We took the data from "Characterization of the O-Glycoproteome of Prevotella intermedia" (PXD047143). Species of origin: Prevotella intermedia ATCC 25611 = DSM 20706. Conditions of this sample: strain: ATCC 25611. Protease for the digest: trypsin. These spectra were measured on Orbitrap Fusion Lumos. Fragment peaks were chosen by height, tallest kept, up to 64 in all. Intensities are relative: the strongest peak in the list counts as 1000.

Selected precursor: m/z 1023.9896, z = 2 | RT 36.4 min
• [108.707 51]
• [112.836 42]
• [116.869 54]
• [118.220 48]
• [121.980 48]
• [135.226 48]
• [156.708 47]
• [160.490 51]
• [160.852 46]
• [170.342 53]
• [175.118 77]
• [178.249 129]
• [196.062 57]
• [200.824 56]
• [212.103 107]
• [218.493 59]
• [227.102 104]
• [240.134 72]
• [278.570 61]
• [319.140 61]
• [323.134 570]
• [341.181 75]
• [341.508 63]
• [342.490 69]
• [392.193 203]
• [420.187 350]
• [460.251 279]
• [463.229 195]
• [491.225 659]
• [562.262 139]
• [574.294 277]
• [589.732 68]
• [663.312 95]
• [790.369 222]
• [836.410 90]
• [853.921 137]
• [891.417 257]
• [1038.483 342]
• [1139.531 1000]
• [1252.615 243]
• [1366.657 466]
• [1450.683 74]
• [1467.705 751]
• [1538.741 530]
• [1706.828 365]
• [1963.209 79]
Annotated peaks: 175.118 = y1, 212.103 = int PN, 227.102 = b2, 240.134 = int PAA, 323.134 = b3-H2O, 341.181 = int PAAT, 420.187 = b4-H2O, 460.251 = y4, 491.225 = b5-H2O, 562.262 = b6-H2O, 574.294 = y5, 663.312 = b7-H2O, 790.369 = y7, 853.921 = y16^2+, 891.417 = y8, 1038.483 = y9, 1139.531 = y10, 1252.615 = y11, 1366.657 = y12, 1450.683 = y13-NH3, 1467.705 = y13, 1538.741 = y14, 1706.828 = y16
Best candidate: EPNPAATNITFTSENPSTR
Probability correct: 99%
Cleavages seen: 13 of 18; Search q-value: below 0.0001